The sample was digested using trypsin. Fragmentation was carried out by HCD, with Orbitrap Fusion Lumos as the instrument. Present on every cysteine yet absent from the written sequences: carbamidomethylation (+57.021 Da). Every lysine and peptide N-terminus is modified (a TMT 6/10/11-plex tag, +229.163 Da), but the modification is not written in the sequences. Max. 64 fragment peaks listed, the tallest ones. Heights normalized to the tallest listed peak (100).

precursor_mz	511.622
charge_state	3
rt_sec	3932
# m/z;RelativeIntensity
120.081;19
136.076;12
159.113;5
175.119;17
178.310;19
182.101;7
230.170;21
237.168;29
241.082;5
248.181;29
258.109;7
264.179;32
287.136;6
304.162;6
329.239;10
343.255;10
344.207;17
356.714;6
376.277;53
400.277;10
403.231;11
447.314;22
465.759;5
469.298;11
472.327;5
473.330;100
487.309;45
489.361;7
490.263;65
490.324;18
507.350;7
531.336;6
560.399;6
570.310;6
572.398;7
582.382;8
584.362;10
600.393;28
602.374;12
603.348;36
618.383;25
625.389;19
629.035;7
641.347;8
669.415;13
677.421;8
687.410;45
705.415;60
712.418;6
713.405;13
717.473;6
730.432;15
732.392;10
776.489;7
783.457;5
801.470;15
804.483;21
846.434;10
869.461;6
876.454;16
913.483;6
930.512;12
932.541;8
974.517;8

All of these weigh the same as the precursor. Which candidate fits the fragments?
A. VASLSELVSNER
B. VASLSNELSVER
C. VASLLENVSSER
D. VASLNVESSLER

B, namely VASLSNELSVER. A count of matched b and y ions gives 7 for A, 13 for B, 6 for C and 6 for D.

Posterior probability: 99%
Explained peaks:
* 175.119 = y1
* 230.170 = whole tag
* 287.136 = y2-NH3
* 304.162 = y2
* 329.239 = b1
* 400.277 = b2
* 403.231 = y3
* 469.298 = b3-H2O
* 487.309 = b3
* 490.263 = y4
* 572.398 = a4
* 582.382 = b4-H2O
* 600.393 = b4
* 603.348 = y5
* 669.415 = b5-H2O
* 732.392 = y6
* 783.457 = b6-H2O
* 801.470 = b6
* 846.434 = y7
* 913.483 = b7-NH3
* 930.512 = b7
Probably mixed in: LFQSVQEPK (3+, m/z 511.97): y1 376.277, y2 473.330, b2 490.324, y3 602.374, b3 618.383, b4 705.415, y4 730.432, b5 804.483, b6 932.541